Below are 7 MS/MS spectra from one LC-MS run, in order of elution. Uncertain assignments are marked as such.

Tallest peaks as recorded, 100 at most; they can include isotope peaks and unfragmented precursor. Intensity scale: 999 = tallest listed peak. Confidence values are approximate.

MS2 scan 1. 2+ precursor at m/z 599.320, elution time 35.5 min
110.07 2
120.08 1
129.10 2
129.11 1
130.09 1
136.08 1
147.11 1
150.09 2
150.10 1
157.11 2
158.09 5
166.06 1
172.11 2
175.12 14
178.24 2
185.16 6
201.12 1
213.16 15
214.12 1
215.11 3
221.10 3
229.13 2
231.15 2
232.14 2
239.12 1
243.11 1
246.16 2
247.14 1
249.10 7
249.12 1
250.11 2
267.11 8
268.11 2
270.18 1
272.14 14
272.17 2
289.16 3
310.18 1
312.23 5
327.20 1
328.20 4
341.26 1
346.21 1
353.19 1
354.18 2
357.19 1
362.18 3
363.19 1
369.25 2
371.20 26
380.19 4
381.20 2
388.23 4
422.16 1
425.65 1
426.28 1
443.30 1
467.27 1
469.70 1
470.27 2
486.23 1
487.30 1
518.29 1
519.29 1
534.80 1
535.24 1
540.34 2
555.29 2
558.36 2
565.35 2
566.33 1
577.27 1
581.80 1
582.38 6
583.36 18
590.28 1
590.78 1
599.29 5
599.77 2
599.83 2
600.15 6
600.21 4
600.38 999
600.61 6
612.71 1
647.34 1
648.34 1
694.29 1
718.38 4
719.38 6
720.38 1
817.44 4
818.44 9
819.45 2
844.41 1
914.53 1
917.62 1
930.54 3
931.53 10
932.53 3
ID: EHLVAELTER as its M+1 isotope (0.99)
Chemical formula: C51H85N15O18; Explained intensity: 6%; Precursor neutral mass: 1196.625 Da (M+1 peak)
Assignments: 110.07 H immonium; 129.11 R immonium; 157.11 y_1-H2O; 158.09 y_1-NH3; 175.12 y_1; 239.12 a_2; 249.10 b_2-H2O; 267.11 b_2; 268.11 b_2 isotope; 362.18 b_3-H2O; 363.19 b_3-H2O isotope; 380.19 b_3; 518.29 y_4; 519.29 y_4 isotope; 647.34 y_5; 648.34 y_5 isotope; 718.38 y_6; 719.38 y_6 isotope; 720.38 y_6 2nd isotope; 817.44 y_7; 818.44 y_7 isotope; 819.45 y_7 2nd isotope

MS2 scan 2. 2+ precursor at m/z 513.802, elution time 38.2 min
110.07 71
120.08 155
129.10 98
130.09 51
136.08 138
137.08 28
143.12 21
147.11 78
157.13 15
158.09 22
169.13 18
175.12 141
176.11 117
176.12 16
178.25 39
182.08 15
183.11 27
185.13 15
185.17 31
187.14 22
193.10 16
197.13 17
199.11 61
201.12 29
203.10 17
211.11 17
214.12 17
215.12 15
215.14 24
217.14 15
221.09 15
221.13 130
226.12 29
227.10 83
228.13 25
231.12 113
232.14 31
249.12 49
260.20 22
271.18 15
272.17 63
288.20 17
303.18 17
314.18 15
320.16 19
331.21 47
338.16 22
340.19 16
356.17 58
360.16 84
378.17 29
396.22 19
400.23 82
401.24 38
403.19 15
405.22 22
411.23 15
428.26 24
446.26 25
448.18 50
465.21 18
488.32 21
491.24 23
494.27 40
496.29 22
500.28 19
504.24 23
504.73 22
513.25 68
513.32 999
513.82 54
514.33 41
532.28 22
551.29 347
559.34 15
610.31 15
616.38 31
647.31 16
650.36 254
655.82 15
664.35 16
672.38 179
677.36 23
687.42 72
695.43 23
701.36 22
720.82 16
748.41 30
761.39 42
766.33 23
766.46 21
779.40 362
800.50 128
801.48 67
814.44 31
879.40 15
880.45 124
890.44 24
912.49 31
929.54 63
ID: PELAQTIVR (0.90)
Chemical formula: C45H79N13O14; Explained intensity: 11%; Precursor neutral mass: 1025.589 Da
Assignments: 158.09 y_1-NH3; 175.12 y_1; 176.12 y_1 isotope; 199.11 a_2; 227.10 b_2; 340.19 b_3; 411.23 b_4; 488.32 y_4; 616.38 y_5; 687.42 y_6; 800.50 y_7; 929.54 y_8

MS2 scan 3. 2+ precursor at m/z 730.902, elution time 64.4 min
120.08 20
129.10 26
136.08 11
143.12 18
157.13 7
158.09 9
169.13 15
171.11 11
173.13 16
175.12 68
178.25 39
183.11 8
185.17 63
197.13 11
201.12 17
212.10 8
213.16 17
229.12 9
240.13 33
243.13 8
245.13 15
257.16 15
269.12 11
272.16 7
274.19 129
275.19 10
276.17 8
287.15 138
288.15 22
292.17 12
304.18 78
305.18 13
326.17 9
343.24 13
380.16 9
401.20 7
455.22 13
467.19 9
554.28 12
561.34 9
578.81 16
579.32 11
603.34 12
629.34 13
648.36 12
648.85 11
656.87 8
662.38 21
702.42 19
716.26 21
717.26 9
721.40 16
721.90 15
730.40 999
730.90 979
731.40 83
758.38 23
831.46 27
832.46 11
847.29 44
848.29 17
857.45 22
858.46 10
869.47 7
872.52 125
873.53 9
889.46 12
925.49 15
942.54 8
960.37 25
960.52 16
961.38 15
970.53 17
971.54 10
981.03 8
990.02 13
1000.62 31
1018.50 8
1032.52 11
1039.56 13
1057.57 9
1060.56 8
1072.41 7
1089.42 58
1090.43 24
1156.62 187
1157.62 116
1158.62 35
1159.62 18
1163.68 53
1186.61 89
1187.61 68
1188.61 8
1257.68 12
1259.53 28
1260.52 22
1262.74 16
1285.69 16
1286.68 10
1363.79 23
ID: FRPVEEVISEVR as its M+1 isotope (0.99)
Chemical formula: C65H106N18O20; Explained intensity: 79%; Precursor neutral mass: 1459.789 Da (M+1 peak)
Assignments: 120.08 F immonium; 158.09 y_1-NH3; 169.13 internal PV-CO; 173.13 internal IS-CO; 175.12 y_1; 183.11 internal IS-H2O; 185.17 internal VI-CO; 197.13 internal PV; 201.12 internal IS; 213.16 internal VI; 229.12 internal VE; 257.16 y_2-NH3; 274.19 y_2; 275.19 y_2 isotope; 287.15 b_2-NH3; 288.15 b_2-NH3 isotope; 304.18 b_2; 305.18 b_2 isotope; 326.17 internal PVE; 455.22 internal PVEE; 554.28 internal PVEEV; 578.81 y_10++; 579.32 y_10++ isotope; 603.34 y_5; 629.34 b_5; 648.36 y_11-NH3++; 648.85 y_11-NH3++ isotope; 656.87 y_11++; 702.42 y_6; 730.40 p++; 730.90 p++ isotope; 731.40 p++ 2nd isotope; 758.38 b_6; 831.46 y_7; 832.46 y_7 isotope; 857.45 b_7; 858.46 b_7 isotope; 942.54 a_8; 970.53 b_8; 971.54 b_8 isotope; 1039.56 b_9-H2O; 1057.57 b_9; 1156.62 y_10; 1157.62 y_10 isotope; 1158.62 a_10; 1159.62 a_10 isotope; 1186.61 b_10; 1187.61 b_10 isotope; 1188.61 b_10 2nd isotope; 1257.68 a_11; 1285.69 b_11

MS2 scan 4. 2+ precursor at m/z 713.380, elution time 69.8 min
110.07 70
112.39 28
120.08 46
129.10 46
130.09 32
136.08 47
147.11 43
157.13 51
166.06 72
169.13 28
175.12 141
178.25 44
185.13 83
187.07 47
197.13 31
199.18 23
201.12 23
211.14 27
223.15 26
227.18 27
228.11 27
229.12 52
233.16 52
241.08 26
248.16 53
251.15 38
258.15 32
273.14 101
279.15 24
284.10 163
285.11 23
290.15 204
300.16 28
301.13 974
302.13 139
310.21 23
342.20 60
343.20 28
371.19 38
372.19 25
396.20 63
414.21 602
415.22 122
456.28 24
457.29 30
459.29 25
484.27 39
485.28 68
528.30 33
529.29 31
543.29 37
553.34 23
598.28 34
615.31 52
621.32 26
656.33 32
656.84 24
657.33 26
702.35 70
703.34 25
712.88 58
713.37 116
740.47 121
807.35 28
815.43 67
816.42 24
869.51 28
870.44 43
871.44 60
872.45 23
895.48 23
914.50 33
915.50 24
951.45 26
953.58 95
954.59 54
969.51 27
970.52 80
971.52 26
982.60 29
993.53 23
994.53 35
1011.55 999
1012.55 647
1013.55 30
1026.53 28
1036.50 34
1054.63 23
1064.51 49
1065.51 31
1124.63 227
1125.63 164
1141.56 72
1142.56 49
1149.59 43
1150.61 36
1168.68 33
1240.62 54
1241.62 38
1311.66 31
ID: YHLPVLSPLDDR as its M+1 isotope (0.99)
Chemical formula: C65H101N17O19; Explained intensity: 64%; Precursor neutral mass: 1424.745 Da (M+1 peak)
Assignments: 110.07 H immonium; 136.08 Y immonium; 169.13 internal PV-CO; 175.12 y_1; 197.13 internal PV; 201.12 internal LS; 211.14 internal LP; 223.15 internal HL-CO; 229.12 internal LD; 251.15 internal HL; 273.14 a_2; 290.15 y_2; 301.13 b_2; 302.13 b_2 isotope; 310.21 internal LPV; 396.20 b_3-H2O; 414.21 b_3; 415.22 b_3 isotope; 615.31 y_5; 702.35 y_6; 712.88 p++; 815.43 y_7; 816.42 y_7 isotope; 914.50 y_8; 915.50 y_8 isotope; 993.53 y_9-H2O; 994.53 y_9-H2O isotope; 1011.55 y_9; 1012.55 y_9 isotope; 1013.55 y_9 2nd isotope; 1124.63 y_10; 1125.63 y_10 isotope

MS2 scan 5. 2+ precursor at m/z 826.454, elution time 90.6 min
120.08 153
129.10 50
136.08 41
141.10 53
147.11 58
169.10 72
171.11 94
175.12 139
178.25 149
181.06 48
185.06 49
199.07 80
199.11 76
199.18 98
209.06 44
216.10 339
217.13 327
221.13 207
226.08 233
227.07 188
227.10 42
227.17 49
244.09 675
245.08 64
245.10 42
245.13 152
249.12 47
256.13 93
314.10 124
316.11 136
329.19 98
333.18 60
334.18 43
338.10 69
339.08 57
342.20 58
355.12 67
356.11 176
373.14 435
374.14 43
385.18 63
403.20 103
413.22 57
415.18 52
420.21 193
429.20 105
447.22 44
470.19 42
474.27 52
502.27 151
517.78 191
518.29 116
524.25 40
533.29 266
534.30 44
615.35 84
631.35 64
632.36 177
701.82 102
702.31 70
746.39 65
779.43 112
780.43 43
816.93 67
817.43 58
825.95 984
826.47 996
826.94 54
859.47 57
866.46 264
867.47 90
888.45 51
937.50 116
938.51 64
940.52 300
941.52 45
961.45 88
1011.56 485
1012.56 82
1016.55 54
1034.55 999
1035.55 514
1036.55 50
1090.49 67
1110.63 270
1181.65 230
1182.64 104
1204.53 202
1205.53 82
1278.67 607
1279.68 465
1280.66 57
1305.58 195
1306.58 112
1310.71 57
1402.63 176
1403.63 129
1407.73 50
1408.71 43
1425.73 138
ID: ILDEAVAGDNIGT[-18.0106]LLR (0.20); or ILDEAVAGD[-18.0106]NIGTLLR (0.15)
Precursor neutral mass: 1650.893 Da
Assignments (first sequence): 175.12 y_1; 199.18 a_2; 227.17 b_2; 342.20 b_3; 940.52 y_9; 941.52 y_9 isotope; 1011.56 y_10; 1012.56 y_10 isotope; 1110.63 y_11; 1310.71 y_13; 1407.73 y_14-H2O; 1425.73 y_14

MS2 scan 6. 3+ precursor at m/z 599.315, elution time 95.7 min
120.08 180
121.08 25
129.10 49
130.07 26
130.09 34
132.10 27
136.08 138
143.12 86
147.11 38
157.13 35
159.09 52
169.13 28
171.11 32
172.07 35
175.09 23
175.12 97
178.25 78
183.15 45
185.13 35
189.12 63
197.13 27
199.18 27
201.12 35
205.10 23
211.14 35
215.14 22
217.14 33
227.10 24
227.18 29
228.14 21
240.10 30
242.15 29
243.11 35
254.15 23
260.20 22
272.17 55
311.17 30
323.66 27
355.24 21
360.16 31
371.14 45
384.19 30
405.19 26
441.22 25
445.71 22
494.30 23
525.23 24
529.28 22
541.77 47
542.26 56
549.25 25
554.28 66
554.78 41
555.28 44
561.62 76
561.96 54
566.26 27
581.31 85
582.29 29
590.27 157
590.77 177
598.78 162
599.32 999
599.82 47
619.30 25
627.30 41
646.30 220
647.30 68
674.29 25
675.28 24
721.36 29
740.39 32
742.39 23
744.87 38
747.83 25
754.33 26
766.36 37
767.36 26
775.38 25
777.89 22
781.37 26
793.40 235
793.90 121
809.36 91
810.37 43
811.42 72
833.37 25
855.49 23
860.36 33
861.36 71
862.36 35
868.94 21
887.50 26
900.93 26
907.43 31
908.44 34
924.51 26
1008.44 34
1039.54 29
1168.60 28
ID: FTGIIAGLNVYPENMR as its M+1 isotope (0.80)
Precursor neutral mass: 1794.923 Da (M+1 peak)
Assignments: 120.08 F immonium; 121.08 F immonium isotope; 136.08 Y immonium; 175.12 y_1; 242.15 internal IAG; 323.66 y_5++; 355.24 internal GIIA; 405.19 y_6++; 445.71 y_7-H2O++; 549.25 y_4; 646.30 y_5; 647.30 y_5 isotope; 809.36 y_6; 810.37 y_6 isotope; 887.50 b_9; 908.44 y_7

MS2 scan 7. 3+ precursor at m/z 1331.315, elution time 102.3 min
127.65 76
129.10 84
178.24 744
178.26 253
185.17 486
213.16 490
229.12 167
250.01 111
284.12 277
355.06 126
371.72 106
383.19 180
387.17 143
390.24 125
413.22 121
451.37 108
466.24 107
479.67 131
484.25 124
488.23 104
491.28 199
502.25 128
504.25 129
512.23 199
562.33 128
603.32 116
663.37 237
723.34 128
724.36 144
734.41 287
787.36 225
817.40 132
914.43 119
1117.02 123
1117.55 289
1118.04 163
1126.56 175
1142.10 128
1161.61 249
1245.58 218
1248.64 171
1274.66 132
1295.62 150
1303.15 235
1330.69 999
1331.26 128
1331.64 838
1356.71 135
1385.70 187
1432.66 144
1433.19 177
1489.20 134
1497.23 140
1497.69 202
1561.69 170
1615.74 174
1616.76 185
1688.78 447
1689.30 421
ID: VLLDSSPGEVEFQVEQGGYQ[+0.9840]LVDDHSGQEIATATSGVK as its M+1 isotope (0.35); or VLLDSSPGEVEFQVEQ[+0.9840]GGYQLVDDHSGQEIATATSGVK as its M+1 isotope (0.35); or VLLDSSPGEVEFQ[+0.9840]VEQGGYQLVDDHSGQEIATATSGVK as its M+1 isotope (0.15); or VLLDSSPGEVEFQVEQGGYQLVDDHSGQEIATATSGVK as its M+2 isotope (0.05)
Organism: Moorella thermoacetica; Precursor neutral mass: 3990.923 Da (M+1 peak)
Assignments (first sequence): 129.10 y_1-H2O; 185.17 a_2; 213.16 b_2; 229.12 internal LD; 284.12 internal PGE; 383.19 internal PGEV; 390.24 y_4; 491.28 y_5; 504.25 internal VEFQ; 512.23 internal PGEVE; 562.33 y_6; 663.37 y_7; 734.41 y_8; 1117.55 y_22++; 1126.56 b_11; 1161.61 y_12; 1248.64 y_13; 1295.62 y_25++; 1385.70 y_14; 1433.19 y_27++; 1489.20 y_28-NH3++; 1497.69 y_28++; 1615.74 y_16; 1688.78 y_32++

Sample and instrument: The sample analysed here came from Moorella thermoacetica ATCC 39073. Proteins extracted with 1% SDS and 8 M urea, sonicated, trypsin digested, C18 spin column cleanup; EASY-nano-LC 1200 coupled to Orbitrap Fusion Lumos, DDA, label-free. The sample: strain: ATCC 39073. Digestion protease: trypsin. The instrument was Orbitrap Fusion Lumos, and the fragmentation method was HCD.